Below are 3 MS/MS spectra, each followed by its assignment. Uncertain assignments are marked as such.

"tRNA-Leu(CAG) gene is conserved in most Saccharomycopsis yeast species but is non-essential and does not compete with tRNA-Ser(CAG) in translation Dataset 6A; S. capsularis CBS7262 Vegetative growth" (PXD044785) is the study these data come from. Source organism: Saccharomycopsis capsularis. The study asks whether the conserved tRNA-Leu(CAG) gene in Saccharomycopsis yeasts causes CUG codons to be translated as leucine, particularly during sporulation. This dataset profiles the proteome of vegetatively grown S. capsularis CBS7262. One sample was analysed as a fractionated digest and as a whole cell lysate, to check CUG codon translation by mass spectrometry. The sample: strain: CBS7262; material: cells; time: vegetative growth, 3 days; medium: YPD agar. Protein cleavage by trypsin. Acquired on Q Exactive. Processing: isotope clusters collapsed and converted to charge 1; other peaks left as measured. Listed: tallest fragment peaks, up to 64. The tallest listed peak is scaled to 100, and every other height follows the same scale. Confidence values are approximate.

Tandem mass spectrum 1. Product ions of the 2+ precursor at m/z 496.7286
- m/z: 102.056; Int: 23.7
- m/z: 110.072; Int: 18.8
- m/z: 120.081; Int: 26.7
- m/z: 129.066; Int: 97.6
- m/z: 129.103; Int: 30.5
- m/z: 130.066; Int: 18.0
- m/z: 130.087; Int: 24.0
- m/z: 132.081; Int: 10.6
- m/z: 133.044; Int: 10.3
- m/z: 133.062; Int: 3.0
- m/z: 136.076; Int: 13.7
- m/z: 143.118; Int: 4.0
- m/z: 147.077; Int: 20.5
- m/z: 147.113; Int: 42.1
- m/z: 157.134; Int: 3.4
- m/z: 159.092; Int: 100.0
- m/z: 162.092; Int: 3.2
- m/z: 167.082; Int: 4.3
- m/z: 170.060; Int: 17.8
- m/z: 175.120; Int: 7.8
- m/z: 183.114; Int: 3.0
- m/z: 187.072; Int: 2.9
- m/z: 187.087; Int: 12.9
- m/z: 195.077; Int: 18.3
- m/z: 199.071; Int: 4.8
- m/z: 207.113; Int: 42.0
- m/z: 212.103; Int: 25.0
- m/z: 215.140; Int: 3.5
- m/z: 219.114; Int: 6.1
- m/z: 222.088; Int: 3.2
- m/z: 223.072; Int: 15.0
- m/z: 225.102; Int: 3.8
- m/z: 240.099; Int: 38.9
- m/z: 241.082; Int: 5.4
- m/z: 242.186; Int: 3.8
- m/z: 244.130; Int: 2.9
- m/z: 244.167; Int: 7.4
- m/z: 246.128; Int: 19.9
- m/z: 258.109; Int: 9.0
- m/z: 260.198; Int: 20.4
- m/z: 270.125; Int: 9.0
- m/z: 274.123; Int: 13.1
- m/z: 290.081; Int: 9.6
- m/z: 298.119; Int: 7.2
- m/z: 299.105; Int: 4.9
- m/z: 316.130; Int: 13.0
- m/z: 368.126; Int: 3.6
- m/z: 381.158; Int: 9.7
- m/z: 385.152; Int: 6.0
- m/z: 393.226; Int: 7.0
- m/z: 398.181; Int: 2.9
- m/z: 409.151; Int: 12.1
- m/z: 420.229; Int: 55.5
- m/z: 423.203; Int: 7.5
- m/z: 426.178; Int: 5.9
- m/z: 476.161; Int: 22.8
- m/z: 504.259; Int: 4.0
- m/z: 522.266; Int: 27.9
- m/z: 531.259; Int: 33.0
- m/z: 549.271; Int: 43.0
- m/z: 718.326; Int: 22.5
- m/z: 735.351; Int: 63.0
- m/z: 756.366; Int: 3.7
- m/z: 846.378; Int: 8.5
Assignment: EQWEC[Carbamidomethyl]LK 95%
Mods: carbamidomethylation on C5
Chemical formula: C43H65N11O14S
Monoisotopic mass: 991.4433 Da
Assigned peaks:
102.056,a(1)
129.103,y(1)-H2O
130.087,y(1)-NH3
133.044,C(cam) immonium
147.113,y(1)
159.092,W immonium
240.099,b(2)-H2O
241.082,b(2)-NH3
242.186,y(2)-H2O
246.128,internal-C[Carbamidomethyl]L-CO
258.109,b(2)
260.198,y(2)
274.123,internal-C[Carbamidomethyl]L
290.081,internal-EC[Carbamidomethyl]
298.119,internal-WE-H2O
316.130,internal-WE
420.229,y(3)
423.203,y(6)-H2O^2
426.178,b(3)-H2O
476.161,internal-WEC[Carbamidomethyl]
531.259,y(4)-H2O
549.271,y(4)
718.326,y(5)-NH3
735.351,y(5)
846.378,y(6)-NH3

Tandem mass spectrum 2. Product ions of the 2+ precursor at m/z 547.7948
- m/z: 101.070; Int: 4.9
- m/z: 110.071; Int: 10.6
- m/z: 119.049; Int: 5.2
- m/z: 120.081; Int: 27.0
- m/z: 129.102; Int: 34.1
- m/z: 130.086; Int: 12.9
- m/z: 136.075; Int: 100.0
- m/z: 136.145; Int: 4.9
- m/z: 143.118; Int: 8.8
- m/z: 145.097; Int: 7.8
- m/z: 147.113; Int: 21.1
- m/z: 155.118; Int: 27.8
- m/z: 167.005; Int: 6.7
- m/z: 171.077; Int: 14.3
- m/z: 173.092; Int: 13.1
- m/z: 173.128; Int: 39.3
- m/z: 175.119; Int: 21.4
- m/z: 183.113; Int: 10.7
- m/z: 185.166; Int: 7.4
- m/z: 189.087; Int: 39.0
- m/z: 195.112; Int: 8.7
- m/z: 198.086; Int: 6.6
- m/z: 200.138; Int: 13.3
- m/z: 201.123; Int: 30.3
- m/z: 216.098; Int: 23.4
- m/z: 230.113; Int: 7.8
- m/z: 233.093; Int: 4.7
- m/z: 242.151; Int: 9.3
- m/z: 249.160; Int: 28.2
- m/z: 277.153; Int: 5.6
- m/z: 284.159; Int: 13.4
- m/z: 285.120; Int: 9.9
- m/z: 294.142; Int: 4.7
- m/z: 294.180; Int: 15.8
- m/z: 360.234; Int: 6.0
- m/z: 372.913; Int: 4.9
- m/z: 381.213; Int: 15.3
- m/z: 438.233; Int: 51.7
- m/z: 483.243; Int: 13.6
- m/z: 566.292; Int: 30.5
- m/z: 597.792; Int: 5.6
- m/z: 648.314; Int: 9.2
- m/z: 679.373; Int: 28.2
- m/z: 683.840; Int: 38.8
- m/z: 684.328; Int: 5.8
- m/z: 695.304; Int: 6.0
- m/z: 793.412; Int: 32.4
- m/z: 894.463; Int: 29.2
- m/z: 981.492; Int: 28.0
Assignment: not identified

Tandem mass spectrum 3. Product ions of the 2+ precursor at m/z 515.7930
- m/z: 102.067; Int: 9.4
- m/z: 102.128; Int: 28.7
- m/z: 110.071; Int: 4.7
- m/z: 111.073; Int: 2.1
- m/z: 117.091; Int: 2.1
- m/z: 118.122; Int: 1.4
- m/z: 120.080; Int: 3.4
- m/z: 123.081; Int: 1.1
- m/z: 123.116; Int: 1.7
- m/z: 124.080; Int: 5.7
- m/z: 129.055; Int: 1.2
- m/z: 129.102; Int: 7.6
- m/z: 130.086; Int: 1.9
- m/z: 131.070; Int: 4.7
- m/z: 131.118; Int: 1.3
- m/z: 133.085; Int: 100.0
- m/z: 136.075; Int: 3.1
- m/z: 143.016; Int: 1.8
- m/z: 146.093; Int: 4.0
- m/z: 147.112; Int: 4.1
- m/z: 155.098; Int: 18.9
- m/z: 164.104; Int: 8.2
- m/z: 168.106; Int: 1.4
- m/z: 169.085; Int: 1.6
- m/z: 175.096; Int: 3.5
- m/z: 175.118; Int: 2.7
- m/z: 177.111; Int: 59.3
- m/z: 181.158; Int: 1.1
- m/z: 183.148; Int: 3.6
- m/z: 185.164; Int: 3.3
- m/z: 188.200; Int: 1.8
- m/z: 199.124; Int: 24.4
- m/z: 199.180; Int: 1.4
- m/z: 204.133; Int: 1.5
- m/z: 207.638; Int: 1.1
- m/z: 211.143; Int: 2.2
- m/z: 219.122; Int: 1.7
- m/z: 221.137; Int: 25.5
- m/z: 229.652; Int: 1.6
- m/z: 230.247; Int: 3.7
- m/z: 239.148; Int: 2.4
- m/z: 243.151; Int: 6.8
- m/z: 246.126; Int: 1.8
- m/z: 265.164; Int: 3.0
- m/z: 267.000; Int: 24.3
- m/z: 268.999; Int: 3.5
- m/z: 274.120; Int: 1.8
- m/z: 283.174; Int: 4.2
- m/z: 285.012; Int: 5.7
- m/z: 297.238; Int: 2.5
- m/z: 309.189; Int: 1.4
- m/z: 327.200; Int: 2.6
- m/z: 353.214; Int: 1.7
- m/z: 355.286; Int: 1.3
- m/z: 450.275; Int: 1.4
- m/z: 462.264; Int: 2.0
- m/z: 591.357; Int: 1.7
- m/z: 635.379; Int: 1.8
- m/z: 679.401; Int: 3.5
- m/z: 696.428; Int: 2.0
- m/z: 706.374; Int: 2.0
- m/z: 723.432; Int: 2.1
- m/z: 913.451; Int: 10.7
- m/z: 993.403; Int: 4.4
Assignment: unassigned